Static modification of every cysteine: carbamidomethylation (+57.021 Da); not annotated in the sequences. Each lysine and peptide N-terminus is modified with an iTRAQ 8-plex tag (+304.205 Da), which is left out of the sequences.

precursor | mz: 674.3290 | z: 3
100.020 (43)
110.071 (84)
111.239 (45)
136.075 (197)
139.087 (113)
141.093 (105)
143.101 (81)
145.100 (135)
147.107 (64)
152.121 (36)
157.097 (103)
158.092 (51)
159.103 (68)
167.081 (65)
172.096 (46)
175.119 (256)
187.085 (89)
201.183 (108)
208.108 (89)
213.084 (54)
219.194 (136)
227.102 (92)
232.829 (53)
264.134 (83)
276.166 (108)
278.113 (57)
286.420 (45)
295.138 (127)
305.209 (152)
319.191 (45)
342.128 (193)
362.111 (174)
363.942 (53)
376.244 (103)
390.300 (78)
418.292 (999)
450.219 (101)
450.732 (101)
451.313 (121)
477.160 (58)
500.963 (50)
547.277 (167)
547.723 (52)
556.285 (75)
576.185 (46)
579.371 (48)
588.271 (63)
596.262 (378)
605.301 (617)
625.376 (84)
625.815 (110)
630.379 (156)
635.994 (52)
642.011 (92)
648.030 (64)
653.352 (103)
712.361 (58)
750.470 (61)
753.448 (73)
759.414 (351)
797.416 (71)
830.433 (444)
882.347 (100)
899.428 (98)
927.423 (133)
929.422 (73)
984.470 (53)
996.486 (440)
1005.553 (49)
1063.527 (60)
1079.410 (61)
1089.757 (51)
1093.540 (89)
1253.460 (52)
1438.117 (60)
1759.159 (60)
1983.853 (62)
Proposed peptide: LPDEAPPS[Phospho]PQPGFER
Confidence: confident
Competing matches: none
PTMs: phosphorylation on S8
Theoretical neutral mass: 2019.9610 Da
Mass error: +2.1 ppm
Matched intensity: 52%
Cleavages seen: 7 of 14
Order not shown by the fragments: P2-D3, P7-Q10, P11-E14
Fragment matches: [(158.09, "y1-NH3+"), (175.12, "y1+"), (213.08, "int PD"), (305.21, "cleaved tag"), (342.13, "int PDE"), (362.11, "int PPS[Phospho]"), (390.30, "a1+"), (418.29, "b1+"), (450.22, "y8-H3PO4++"), (547.28, "y10-H3PO4++"), (547.72, "y9++"), (588.27, "y5-NH3+"), (596.26, "y10++"), (605.30, "y5+"), (630.38, "b3+"), (759.41, "b4+"), (830.43, "b5+"), (899.43, "y8-H3PO4+"), (996.49, "y9-H3PO4+")]

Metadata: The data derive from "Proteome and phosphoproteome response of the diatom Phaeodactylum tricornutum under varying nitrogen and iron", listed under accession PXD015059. Sample: Phaeodactylum tricornutum. Experimental condition: material: cells; fraction: fraction 2. Spectra from LTQ Orbitrap Velos.